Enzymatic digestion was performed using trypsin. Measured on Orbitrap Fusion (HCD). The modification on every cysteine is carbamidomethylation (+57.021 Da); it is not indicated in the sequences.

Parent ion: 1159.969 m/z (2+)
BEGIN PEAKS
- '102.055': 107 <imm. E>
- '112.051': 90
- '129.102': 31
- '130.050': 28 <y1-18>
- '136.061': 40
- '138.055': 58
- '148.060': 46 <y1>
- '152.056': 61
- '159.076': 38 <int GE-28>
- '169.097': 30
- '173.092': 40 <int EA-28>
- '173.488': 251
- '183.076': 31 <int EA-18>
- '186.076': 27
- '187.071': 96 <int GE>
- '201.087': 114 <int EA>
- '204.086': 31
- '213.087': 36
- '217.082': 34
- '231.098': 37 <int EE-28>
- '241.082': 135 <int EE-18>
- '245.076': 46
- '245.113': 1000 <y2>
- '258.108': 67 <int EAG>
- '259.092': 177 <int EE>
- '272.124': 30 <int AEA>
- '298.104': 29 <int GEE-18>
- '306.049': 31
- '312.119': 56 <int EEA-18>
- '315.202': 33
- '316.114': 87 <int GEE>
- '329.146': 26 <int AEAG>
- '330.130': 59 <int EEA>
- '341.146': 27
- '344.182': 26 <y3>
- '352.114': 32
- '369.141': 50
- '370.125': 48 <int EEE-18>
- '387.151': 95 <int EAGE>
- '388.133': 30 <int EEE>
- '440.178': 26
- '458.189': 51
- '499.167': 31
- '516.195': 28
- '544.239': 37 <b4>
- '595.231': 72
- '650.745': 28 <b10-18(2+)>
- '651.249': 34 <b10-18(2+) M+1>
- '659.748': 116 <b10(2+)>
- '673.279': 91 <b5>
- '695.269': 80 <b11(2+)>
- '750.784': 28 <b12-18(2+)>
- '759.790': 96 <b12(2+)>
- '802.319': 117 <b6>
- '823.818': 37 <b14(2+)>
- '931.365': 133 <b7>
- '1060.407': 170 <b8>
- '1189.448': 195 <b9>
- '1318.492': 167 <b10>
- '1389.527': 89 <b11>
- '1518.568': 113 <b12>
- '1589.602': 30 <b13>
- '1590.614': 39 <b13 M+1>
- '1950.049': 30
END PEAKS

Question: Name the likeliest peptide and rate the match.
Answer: REEEEEEEEEAEAGEEAVPE 99%

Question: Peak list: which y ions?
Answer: y1, y2 and y3.